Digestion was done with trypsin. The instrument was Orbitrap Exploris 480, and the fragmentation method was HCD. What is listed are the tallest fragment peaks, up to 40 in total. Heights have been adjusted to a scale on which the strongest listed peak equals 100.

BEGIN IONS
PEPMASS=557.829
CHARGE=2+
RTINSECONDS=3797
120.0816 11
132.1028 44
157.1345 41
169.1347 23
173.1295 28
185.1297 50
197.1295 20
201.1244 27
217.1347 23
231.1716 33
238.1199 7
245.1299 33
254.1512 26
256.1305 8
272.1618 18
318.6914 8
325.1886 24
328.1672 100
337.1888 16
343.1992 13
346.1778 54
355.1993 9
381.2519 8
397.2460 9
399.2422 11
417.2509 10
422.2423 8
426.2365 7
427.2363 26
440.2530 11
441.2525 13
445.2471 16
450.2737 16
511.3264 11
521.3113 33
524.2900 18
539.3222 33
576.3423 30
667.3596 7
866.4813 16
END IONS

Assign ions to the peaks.
y1 at 132.10 | y2 at 231.17 | y5 at 576.34 | b2 at 185.13 | b3 at 272.16 | b4 at 343.20 | b5 at 440.25 | b6 at 539.32 | b3-H2O at 254.15 | b4-H2O at 325.19 | b5-H2O at 422.24 | b6-H2O at 521.31 | b9-H2O at 866.48 | a2 at 157.13 | a6 at 511.33 | PV-CO internal at 169.13 | TV-CO internal at 173.13 | PV internal at 197.13 | TV internal at 201.12 | PF-CO internal at 217.13 | SAP-H2O internal at 238.12 | PF internal at 245.13 | SAP internal at 256.13 | PFT-H2O internal at 328.17 | PFT internal at 346.18 | SAPV internal at 355.20 | PVPF internal at 441.25 | VPFT internal at 445.25 | imm(F) at 120.08

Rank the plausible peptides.
LASAPVPFTVL 99%

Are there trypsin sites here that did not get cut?
It has none.